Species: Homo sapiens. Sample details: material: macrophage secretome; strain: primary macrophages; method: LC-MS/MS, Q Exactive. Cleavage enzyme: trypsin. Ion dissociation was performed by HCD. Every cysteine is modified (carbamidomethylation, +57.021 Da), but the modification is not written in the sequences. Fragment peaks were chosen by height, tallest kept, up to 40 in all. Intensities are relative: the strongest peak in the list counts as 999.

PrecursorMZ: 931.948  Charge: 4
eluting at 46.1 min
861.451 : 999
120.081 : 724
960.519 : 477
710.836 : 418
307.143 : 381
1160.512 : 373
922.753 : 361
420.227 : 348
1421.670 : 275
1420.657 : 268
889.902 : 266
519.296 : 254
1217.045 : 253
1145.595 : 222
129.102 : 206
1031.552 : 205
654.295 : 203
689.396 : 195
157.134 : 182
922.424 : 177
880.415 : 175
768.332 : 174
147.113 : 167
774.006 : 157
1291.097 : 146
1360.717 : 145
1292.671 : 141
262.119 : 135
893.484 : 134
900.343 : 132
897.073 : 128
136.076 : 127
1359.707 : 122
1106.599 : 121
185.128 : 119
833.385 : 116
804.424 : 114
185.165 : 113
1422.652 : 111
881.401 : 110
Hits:
  ALENDPDCRHVIPM[Oxidation]NPNTNDLFNAVGDGIVLCK - 99%
Modifications: oxidation on M14
Chemical formula: C157H250N46O53S3
Theoretical neutral mass: 3723.7444 Da
Explained intensity: 82%
Cleavages seen: 16 of 32
From protein: Plastin-2 (LCP1, P13796)
Precursor neutral mass: 3723.763 Da
Stretches of unproven order: A1-L2, E3-V11, P13-N15, P16-D20, G28-I29
Annotation: imm. F 120.081; y1-H2O 129.102; y1 147.113; a2 157.134; b2 185.128; internal FN 262.119; y2 307.143; y3 420.227; y4 519.296; b11++ 654.295; y6 689.396; b12++ 710.836; b20+++ 774.006; y7 804.424; y8 861.451; b15-NH3++ 881.401; b15++ 889.902; b24+++ 922.424; b24+++ isotope 922.753; y9 960.519; y10 1031.552; y11 1145.595; b20++ 1160.512; b21++ 1217.045; y12 1292.671; b12 1420.657; b12 isotope 1421.670